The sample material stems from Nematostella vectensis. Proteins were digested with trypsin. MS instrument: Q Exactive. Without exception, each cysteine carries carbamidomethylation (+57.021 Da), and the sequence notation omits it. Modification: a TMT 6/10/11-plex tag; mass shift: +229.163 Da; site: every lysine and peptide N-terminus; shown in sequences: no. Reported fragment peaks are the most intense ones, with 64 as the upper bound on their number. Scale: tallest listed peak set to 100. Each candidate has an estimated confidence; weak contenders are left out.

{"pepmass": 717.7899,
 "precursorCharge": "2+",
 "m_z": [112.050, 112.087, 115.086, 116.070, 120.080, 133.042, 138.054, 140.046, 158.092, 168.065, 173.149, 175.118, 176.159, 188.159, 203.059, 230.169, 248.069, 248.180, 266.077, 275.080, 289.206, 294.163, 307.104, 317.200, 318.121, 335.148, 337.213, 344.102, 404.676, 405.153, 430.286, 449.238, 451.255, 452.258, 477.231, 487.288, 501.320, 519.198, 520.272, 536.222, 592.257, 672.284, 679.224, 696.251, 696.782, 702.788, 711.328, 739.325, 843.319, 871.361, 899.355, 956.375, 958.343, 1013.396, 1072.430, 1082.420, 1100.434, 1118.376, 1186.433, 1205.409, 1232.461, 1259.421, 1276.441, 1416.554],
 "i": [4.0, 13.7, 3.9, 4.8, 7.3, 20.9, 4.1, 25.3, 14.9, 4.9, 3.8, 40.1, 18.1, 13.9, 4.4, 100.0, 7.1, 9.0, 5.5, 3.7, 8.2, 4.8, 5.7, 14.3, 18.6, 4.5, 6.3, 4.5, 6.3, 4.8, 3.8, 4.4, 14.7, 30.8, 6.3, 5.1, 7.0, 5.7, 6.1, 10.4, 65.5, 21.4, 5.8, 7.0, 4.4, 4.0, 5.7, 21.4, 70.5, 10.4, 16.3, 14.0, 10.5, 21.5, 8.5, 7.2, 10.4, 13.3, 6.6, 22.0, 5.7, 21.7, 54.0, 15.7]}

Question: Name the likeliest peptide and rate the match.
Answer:
* SCDFCGGSCR (confidence 0.99)

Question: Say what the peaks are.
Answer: [(112.087, "immonium R-NH3"), (120.080, "immonium F"), (133.042, "immonium C(cam)"), (158.092, "y_1-NH3"), (175.118, "y_1"), (230.169, "tag ion"), (248.069, "internal SC"), (275.080, "internal CGG"), (289.206, "a_1"), (317.200, "b_1"), (318.121, "y_2-NH3"), (335.148, "y_2"), (405.153, "y_3-NH3"), (449.238, "a_2"), (477.231, "b_2"), (519.198, "y_5-NH3"), (536.222, "y_5"), (592.257, "b_3"), (679.224, "y_6-NH3"), (696.251, "y_6"), (711.328, "a_4"), (739.325, "b_4"), (843.319, "y_7"), (871.361, "a_5"), (899.355, "b_5"), (956.375, "b_6"), (958.343, "y_8"), (1013.396, "b_7"), (1072.430, "a_8"), (1082.420, "b_8-H2O"), (1100.434, "b_8"), (1118.376, "y_9")]

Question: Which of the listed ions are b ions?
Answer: b1, b2, b3, b4, b5, b6, b7 and b8.

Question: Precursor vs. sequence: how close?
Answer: The error is -2.5 ppm relative to the theoretical m/z of 717.7917.

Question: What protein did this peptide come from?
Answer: ShKT domain-containing protein (NEMVEDRAFT_v1g204952, A7S0M3), residues 53 to 62.